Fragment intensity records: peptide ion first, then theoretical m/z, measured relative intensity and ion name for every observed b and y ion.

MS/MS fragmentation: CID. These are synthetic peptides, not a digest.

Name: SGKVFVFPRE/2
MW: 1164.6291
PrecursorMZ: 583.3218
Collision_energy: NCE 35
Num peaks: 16
273.1557 12 b3
304.1616 1 y2
372.2242 46 b4
401.2143 14 y3
431.7447 1 b8++
509.7953 7 b9++
511.2951 16 y8++
519.2925 25 b5
539.8058 35 y9++
548.2827 40 y4
618.3610 22 b6
647.3511 35 y5
765.4294 11 b7
794.4196 100 y6
862.4822 2 b8
893.4880 44 y7

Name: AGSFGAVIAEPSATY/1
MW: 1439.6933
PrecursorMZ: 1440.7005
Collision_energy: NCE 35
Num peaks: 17
538.2507 16 y5
590.2933 6 b7
667.2933 12 y6
703.3774 15 b8
738.3304 12 y7
774.4145 14 b9
851.4146 16 y8
903.4570 100 b10
950.4829 6 y9
1000.5098 3 b11
1021.5201 1 y10
1078.5415 4 y11
1087.5419 6 b12
1158.5790 35 b13
1225.6100 3 y12
1259.6266 40 b14
1312.6420 4 y13

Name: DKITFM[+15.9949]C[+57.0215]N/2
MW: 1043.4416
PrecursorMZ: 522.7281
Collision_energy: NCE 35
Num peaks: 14
244.1292 28 b2
293.0914 33 y2
357.2133 36 b3
376.6860 2 b6++
440.1268 85 y3
456.7013 6 b7++
458.2609 79 b4
465.2146 4 y7++
587.1953 100 y4
605.3293 64 b5
688.2429 68 y5
752.3647 42 b6
801.3270 95 y6
912.3954 27 b7

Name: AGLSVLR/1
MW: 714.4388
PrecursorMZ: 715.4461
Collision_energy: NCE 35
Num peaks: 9
242.1499 23 b3
288.2030 50 y2
329.1819 55 b4
387.2714 55 y3
428.2504 100 b5
474.3035 41 y4
541.3344 64 b6
587.3875 68 y5
644.4090 23 y6

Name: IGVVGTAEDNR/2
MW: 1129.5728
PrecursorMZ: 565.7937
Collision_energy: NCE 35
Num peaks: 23
171.1128 2 b2
270.1812 26 b3
289.1619 18 y2
353.1617 1 y6++
369.2496 17 b4
381.6725 2 y7++
404.1888 6 y3
426.2711 6 b5
431.2067 11 y8++
480.7409 12 y9++
509.2516 12 y10++
527.3188 5 b6
533.2314 21 y4
598.3559 4 b7
604.2686 23 y5
705.3162 25 y6
727.3985 3 b8
762.3376 100 y7
842.4254 16 b9
861.4061 40 y8
956.4683 1 b10
960.4745 2 y9
1017.4960 4 y10

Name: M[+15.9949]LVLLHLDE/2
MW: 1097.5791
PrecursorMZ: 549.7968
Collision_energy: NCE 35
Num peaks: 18
261.1267 36 b2
263.0874 11 y2
360.1952 64 b3
362.2147 3 b6++
370.2029 2 y6++
376.1714 6 y3
418.7568 8 b7++
419.7371 2 y7++
473.2792 16 b4
476.2791 36 y8++
513.2303 36 y4
586.3633 11 b5
626.3144 34 y5
723.4222 14 b6
739.3985 100 y6
836.5063 16 b7
838.4669 85 y7
951.5332 25 b8